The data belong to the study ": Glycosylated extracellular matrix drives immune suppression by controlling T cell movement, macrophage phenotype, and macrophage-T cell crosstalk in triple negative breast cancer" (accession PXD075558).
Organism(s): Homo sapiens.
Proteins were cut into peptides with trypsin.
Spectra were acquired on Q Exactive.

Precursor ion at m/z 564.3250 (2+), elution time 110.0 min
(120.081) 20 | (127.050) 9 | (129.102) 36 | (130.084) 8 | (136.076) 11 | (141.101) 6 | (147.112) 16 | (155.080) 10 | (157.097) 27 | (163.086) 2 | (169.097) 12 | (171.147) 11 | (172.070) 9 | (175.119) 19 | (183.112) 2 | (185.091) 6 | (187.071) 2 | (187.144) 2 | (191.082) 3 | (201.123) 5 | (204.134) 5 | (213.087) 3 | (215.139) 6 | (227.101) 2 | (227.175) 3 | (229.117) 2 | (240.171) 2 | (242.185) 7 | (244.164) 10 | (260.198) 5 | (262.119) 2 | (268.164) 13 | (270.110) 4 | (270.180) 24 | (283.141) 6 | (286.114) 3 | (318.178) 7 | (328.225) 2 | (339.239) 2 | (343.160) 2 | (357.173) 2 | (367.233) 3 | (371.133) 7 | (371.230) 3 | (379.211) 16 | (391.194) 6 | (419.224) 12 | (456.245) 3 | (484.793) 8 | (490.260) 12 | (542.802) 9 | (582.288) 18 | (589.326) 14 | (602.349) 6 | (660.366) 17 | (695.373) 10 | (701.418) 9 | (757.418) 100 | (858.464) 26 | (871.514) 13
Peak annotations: a1 at 129.102 | int(PA-CO) at 141.101 | b1 at 157.097 | int(PA) at 169.097 | y1 at 175.119 | int(IT-CO) at 187.144 | int(IT) at 215.139 | a2 at 242.185 | int(PAV) at 268.164 | b2 at 270.180 | int(PAVV) at 367.233 | b3 at 371.230 | y7^2 at 379.211 | y3 at 391.194 | y4 at 490.260 | y5 at 589.326 | y6 at 660.366 | y7 at 757.418 | y8 at 858.464
Potential peptides:
1. [+43.0058]-LITPAVVSER (0.85)
PTMs: carbamylation on the N-terminus | Elemental formula: C49H86N14O16 | Theoretical neutral mass: 1126.6346 Da | Precursor error: +0.7 ppm | Intensity explained: 56% | Backbone bonds with an ion: 8 of 9 | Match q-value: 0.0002 | Organism: Homo sapiens | Observed mass: 1126.635 Da